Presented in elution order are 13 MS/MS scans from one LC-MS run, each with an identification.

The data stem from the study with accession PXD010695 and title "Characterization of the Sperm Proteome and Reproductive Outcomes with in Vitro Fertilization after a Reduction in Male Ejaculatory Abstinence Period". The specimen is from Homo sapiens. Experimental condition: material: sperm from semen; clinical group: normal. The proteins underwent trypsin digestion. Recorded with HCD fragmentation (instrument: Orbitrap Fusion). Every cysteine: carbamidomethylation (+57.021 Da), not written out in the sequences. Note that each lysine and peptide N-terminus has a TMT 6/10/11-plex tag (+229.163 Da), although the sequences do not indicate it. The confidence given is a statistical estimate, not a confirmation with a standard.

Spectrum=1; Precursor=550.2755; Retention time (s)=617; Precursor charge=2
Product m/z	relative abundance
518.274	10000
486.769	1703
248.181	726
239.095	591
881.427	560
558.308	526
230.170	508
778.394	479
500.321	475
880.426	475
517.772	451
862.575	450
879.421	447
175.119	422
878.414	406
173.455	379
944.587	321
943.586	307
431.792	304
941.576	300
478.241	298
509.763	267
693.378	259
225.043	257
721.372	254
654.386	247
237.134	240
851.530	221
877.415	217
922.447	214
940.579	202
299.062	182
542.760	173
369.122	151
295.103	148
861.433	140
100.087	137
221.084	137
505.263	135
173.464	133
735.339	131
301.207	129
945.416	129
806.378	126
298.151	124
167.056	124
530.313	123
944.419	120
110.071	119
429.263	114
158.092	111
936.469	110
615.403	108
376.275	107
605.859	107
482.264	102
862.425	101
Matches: {"AQEYGM(+15.99)R": "90%"}
Fragment annotation:
ion	m/z
y1-NH3	158.092
y1	175.119
tag ion	230.170
b1	301.207
b2	429.263
y4-CH4SO	478.241
prec-CH4SO++	518.274
a3	530.313
b3	558.308
a4	693.378
b4	721.372
y6-CH4SO	735.339
b5	778.394
b6-CH4SO	861.433

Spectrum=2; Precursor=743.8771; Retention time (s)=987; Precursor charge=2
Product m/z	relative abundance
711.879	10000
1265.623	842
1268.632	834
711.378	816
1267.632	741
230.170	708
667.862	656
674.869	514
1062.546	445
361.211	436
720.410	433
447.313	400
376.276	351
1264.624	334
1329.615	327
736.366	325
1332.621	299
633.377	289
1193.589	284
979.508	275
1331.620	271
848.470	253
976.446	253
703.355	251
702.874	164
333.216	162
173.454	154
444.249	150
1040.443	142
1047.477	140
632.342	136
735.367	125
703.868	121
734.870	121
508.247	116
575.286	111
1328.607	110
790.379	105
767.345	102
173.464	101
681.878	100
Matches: {"MM(+15.99)MQSGEAK": "85%"}
Fragment annotation:
ion	m/z
tag ion	230.170
a1	333.216
b1	361.211
y1	376.276
b2-CH4SO	444.249
y2	447.313
b2	508.247
b3-CH4SO	575.286
y4	633.377
prec-CH4SO++	711.879
y5	720.410
prec-H2O++	734.870
prec-NH3++	735.367
b4	767.345
b5-CH4SO	790.379
y6	848.470
b7-CH4SO	976.446
y7	979.508
b7	1040.443
b8-CH4SO	1047.477
y8-CH4SO	1062.546

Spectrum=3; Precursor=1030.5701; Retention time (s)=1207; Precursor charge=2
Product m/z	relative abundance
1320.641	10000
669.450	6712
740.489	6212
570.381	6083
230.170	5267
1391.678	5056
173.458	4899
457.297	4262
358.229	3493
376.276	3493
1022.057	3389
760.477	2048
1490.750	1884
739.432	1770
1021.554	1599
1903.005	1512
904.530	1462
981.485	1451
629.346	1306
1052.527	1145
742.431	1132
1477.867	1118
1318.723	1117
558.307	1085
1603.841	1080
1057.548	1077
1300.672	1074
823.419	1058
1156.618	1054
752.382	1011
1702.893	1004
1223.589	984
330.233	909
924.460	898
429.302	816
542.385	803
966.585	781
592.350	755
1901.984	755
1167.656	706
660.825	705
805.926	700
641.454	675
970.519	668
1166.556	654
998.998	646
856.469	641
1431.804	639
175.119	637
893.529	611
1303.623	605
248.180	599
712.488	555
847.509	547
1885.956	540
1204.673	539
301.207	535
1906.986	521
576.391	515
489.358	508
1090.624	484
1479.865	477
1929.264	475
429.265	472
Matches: {"AQEAINNSVGSPSSIK": "99%"}
Fragment annotation:
ion	m/z
tag ion	230.170
b1	301.207
y1	376.276
b2	429.265
y2	489.358
b3	558.307
y3	576.391
b4	629.346
b5	742.431
y5	760.477
y6	847.509
b6	856.469
y7	904.530
b7	970.519
prec-NH3++	1022.057
b8	1057.548
y9	1090.624
b9	1156.618
y10	1204.673
b11	1300.672
y11	1318.723
y12	1431.804
Likely co-fragmented peptide: QVLVAPGNAGTACSEK [z=2] - b2 457.297, b3 570.381, y3 592.350, b4 669.450, b5 740.489, y4 752.382, y5 823.419, y6 924.460, y7 981.485, y8 1052.527, y10 1223.589, y11 1320.641, y12 1391.678, y13 1490.750, y14 1603.841, y15 1702.893

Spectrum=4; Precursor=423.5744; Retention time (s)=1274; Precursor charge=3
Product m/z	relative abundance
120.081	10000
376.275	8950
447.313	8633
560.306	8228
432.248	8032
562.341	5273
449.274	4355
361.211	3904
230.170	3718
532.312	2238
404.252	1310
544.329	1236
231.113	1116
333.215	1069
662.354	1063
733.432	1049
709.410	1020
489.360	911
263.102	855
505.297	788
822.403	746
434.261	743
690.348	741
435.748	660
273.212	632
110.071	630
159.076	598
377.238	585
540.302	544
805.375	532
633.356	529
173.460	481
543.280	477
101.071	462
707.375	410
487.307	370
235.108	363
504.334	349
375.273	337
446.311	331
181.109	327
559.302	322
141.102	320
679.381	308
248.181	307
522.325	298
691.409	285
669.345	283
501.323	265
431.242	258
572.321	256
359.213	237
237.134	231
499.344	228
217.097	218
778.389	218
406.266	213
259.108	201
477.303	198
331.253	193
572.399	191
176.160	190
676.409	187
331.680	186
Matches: {"MAQFDAK": "99%"}
Fragment annotation:
ion	m/z
Imm-Q	101.071
Imm-F	120.081
tag ion	230.170
int FD-CO	235.108
int FD	263.102
a1	333.215
b1	361.211
y1	376.275
a2	404.252
b2	432.248
y2	447.313
a3	532.312
b3-NH3	543.280
y3-H2O	544.329
b3	560.306
y3	562.341
a4	679.381
b4-NH3	690.348
b4	707.375
y4	709.410
b5-NH3	805.375
b5	822.403

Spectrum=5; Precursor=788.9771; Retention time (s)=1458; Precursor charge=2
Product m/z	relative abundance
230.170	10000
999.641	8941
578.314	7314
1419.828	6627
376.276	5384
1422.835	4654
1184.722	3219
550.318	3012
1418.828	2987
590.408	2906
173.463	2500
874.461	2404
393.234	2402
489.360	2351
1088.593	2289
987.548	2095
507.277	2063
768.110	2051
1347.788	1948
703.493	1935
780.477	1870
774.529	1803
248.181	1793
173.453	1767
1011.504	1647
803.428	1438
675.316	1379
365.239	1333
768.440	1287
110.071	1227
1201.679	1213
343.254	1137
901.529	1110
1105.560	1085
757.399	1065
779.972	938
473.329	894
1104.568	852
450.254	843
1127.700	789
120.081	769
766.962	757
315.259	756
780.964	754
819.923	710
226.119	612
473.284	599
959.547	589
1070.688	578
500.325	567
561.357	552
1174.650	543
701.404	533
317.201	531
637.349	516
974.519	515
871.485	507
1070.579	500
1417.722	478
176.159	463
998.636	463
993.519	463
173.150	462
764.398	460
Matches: {"YGGAPQALTLK": "99%"}
Fragment annotation:
ion	m/z
int PQ	226.119
tag ion	230.170
a1	365.239
y1	376.276
b1	393.234
b2	450.254
y2	489.360
y7++	500.325
b3	507.277
a4	550.318
b4	578.314
y3	590.408
y4	703.493
y5	774.529
prec-H2O++	779.972
b6	803.428
b7	874.461
a8	959.547
b8	987.548
y7	999.641
b9-H2O	1070.579
b9	1088.593
y9	1127.700
y10	1184.722
b10	1201.679

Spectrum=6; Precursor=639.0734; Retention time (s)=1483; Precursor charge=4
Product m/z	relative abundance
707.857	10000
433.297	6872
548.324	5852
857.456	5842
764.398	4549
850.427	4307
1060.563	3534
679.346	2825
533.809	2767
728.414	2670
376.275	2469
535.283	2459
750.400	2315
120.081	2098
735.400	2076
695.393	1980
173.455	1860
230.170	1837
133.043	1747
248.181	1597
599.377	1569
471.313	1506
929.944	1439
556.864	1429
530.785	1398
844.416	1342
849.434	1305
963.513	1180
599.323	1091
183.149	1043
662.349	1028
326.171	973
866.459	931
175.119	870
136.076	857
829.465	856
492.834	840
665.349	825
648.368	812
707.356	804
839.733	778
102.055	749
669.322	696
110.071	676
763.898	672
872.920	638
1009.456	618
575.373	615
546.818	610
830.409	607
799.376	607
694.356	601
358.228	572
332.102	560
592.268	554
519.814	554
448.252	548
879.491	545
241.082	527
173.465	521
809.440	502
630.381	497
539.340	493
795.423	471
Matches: {"KYMGQMCGLCGNFDGK": "99%"}
Fragment annotation:
ion	m/z
Imm-F	120.081
Imm-C(cam)	133.043
Imm-Y	136.076
tag ion	230.170
int CGN	332.102
y1	376.275
y2	433.297
b5++	533.809
y3	548.324
b6++	599.323
b7++	679.346
y4	695.393
b8++	707.857
b9++	764.398
y5	809.440
b10++	844.416
y6-NH3	849.434
y6	866.459
b11++	872.920
b12++	929.944
y7-NH3	1009.456
Likely co-fragmented peptide: QIQEEPLDSLSSSVR [z=3] - y1 175.119, y4 448.252, b2 471.313, y5 535.283, y6 648.368, b4 728.414, y7 735.400, y8 850.427, b5 857.456, y9 963.513, y10 1060.563

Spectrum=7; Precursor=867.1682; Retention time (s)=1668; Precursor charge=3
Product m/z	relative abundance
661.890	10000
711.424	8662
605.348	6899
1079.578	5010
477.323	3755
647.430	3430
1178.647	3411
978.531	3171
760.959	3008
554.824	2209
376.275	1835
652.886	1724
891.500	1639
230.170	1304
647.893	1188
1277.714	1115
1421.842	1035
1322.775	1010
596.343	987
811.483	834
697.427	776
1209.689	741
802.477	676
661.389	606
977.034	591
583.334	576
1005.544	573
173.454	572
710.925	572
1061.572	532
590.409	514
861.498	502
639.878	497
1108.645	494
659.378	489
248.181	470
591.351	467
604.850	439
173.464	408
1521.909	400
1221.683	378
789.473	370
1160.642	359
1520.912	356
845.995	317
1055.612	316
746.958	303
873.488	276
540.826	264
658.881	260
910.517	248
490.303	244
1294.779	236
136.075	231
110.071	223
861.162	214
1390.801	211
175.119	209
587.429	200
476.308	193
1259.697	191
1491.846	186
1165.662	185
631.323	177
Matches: {"KSTGFETLVVTSEDGITK": "99%"}
Fragment annotation:
ion	m/z
tag ion	230.170
y1	376.275
y2	477.323
b5++	490.303
b6++	554.824
b1	587.429
y3	590.409
b7-H2O++	596.343
b7++	605.348
y4	647.430
b8-H2O++	652.886
b8++	661.890
b9++	711.424
b10++	760.959
b11-H2O++	802.477
b11++	811.483
b12-H2O++	845.995
prec-H2O+++	861.162
prec-NH3+++	861.498
y6-H2O	873.488
y6	891.500
b13-H2O++	910.517
b14++	977.034
y7	978.531
b15++	1005.544
y8-H2O	1061.572
y8	1079.578
b6	1108.645
y9-H2O	1160.642
y9	1178.647
b7	1209.689
y10-H2O	1259.697
y10	1277.714
a8	1294.779
b8	1322.775
y11	1390.801
b9	1421.842
y12	1491.846
b10	1520.912
b10 isotope	1521.909

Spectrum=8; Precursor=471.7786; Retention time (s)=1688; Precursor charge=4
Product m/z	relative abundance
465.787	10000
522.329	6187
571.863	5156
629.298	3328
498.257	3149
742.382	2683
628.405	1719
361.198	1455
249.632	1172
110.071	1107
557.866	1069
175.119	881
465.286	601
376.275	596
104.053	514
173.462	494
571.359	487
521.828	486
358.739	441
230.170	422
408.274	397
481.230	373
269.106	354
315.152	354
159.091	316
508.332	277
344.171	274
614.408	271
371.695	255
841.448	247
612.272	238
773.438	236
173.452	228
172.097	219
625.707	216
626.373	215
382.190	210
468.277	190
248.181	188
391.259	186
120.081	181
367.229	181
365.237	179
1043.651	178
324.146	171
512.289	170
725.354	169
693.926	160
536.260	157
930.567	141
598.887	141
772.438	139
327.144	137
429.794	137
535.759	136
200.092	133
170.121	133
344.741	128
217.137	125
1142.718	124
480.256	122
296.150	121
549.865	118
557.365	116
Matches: {"EKVDLVLMHWR": "99%"}
Fragment annotation:
ion	m/z
Imm-M	104.053
Imm-H	110.071
Imm-W	159.091
y1	175.119
tag ion	230.170
y3++	249.632
int MH	269.106
int HW-CO	296.150
y4++	315.152
int HW	324.146
y2-NH3	344.171
b2++	358.739
y2	361.198
y5++	371.695
int LMH	382.190
b3++	408.274
b4++	465.787
y3-NH3	481.230
y3	498.257
b5++	522.329
b6++	571.863
y4-NH3	612.272
b7++	628.405
y4	629.298
b8++	693.926
y5-NH3	725.354
y5	742.382
y6	841.448
b4	930.567
b5	1043.651
b6	1142.718

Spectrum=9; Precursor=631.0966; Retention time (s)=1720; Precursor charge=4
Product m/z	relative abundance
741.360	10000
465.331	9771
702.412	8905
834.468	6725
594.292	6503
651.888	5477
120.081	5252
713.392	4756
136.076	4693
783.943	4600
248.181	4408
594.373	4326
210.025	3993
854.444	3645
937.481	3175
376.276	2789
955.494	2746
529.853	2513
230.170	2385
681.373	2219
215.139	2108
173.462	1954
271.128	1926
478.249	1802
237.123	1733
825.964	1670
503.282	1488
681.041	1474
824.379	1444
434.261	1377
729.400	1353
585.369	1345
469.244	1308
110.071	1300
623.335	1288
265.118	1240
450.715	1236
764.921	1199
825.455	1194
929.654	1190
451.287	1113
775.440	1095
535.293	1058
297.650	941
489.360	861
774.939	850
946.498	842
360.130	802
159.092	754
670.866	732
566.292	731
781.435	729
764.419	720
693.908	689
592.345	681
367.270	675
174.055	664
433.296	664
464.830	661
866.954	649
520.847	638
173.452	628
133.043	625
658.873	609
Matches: {"GFCFITYTDEEPVKK": "99%"}
Fragment annotation:
ion	m/z
Imm-F	120.081
Imm-C(cam)	133.043
Imm-Y	136.076
int IT	215.139
tag ion	230.170
int TY-CO	237.123
int TY	265.118
y2++	367.270
y1	376.276
b2	434.261
y4++	465.331
y5-H2O++	520.847
y5++	529.853
a3	566.292
y6-H2O++	585.369
b3	594.292
y6++	594.373
y7++	651.888
y8++	702.412
b4	741.360
y9-H2O++	774.939
y9-H2O++ isotope	775.440
y9++	783.943
y10-H2O++	825.455
y10++	834.468
b5	854.444
y4	929.654
b6-H2O	937.481
b6	955.494

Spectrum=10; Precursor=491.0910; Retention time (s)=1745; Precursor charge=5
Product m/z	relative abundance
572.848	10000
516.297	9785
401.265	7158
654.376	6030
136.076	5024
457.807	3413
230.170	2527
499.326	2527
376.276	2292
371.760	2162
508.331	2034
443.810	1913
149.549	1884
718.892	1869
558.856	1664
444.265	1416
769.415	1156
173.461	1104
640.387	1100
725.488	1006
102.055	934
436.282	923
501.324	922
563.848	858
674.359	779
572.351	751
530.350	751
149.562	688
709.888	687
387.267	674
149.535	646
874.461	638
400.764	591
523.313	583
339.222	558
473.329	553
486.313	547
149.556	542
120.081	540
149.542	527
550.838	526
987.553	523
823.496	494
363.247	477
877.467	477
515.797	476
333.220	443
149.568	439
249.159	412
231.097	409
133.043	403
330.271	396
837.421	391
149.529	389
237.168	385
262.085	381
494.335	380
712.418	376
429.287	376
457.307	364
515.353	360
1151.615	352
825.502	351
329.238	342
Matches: {"VDKITEYLCEPLRK": "99%"}
Fragment annotation:
ion	m/z
Imm-E	102.055
Imm-C(cam)	133.043
Imm-Y	136.076
tag ion	230.170
int TE	231.097
b1	329.238
y4-NH3++	363.247
y4++	371.760
y1	376.276
b3++	401.265
y5++	436.282
b2	444.265
b4++	457.807
b5-H2O++	499.326
b5++	508.331
y2-NH3	515.353
y6++	516.297
b6-H2O++	563.848
b6++	572.848
y9-H2O++	709.888
y9++	718.892
y4-NH3	725.488
y10++	769.415

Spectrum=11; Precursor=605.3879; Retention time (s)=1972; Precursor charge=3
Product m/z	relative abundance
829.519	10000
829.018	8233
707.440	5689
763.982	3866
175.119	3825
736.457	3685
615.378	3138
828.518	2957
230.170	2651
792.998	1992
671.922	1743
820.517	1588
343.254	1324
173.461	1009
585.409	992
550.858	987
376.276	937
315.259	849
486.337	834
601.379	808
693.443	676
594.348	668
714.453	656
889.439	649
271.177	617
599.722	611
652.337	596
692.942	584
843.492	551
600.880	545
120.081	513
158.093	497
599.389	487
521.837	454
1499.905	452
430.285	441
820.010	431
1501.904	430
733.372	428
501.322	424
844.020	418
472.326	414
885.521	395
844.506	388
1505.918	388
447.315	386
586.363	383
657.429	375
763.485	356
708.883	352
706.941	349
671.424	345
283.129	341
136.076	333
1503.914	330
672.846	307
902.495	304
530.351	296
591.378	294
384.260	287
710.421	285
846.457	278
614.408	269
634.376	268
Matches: {"ISALKEEIALLR": "99%"}
Fragment annotation:
ion	m/z
y1-NH3	158.093
y1	175.119
tag ion	230.170
y2-NH3	271.177
a1	315.259
b1	343.254
y3-NH3	384.260
b2	430.285
y4	472.326
b5++	486.337
b3	501.322
b6++	550.858
y5	585.409
prec-H2O+++	599.389
prec-H2O+++ isotope	599.722
y8++	600.880
y8++ isotope	601.379
b4	614.408
b7++	615.378
b8++	671.922
y10++	692.942
y10++ isotope	693.443
b9++	707.440
y6	714.453
y11++	736.457
b10++	763.982
b11++	820.517
y7	843.492

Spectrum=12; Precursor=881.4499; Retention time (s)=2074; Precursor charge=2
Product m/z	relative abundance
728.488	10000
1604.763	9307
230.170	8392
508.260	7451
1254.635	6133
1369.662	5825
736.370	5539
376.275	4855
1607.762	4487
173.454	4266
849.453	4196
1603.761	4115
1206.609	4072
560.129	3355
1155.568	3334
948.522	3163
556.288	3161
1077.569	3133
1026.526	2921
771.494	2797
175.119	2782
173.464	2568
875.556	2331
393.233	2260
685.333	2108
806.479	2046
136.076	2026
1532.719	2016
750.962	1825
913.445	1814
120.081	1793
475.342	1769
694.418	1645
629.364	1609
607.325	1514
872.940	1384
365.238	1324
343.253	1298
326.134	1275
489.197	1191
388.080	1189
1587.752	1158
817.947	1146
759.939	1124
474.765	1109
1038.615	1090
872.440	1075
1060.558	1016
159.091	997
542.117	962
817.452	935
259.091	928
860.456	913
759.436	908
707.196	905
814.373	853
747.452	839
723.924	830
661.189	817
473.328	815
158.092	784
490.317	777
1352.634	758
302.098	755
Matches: {"YDVEIVEEYFAR": "99%"}
Fragment annotation:
ion	m/z
Imm-F	120.081
Imm-Y	136.076
y1-NH3	158.092
y1	175.119
tag ion	230.170
int EE	259.091
a1	365.238
b1	393.233
b2	508.260
y4	556.288
b3	607.325
y5	685.333
b4	736.370
y6	814.373
b5	849.453
prec-H2O++	872.440
prec-NH3++	872.940
y7	913.445
b6	948.522
y8	1026.526
b7	1077.569
y9	1155.568
b8	1206.609
y10	1254.635
y11-NH3	1352.634
b9	1369.662

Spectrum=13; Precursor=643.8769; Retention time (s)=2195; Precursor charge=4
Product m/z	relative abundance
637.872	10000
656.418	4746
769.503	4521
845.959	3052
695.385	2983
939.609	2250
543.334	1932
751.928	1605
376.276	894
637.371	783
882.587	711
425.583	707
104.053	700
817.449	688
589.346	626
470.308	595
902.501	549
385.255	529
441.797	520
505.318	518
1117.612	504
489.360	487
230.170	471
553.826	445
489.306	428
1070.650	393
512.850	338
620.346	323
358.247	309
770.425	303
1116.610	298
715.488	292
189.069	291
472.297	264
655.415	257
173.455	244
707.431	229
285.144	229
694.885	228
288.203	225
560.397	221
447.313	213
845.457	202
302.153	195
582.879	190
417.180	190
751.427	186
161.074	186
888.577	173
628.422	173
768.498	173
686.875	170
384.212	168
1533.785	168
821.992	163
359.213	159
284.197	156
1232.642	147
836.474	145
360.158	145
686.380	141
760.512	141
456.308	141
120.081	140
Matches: {"ELAILLGMLDPAEKDEK": "99%"}
Fragment annotation:
ion	m/z
Imm-M	104.053
int GM-CO	161.074
int GM	189.069
tag ion	230.170
int LLG	284.197
int LGM	302.153
b1	359.213
int MLD	360.158
y1	376.276
int GMLD	417.180
y7+++	425.583
b2	472.297
y4++	489.306
y2	505.318
b3	543.334
y5++	553.826
y6++	589.346
y3	620.346
a4	628.422
y7++	637.872
b4	656.418
y8-H2O++	686.380
y8-NH3++	686.875
y8++	695.385
y9++	751.928
b5	769.503
int PAEKD	770.425
y10++	817.449
y11++	845.959
b6	882.587
y12++	902.501
b7	939.609
b8	1070.650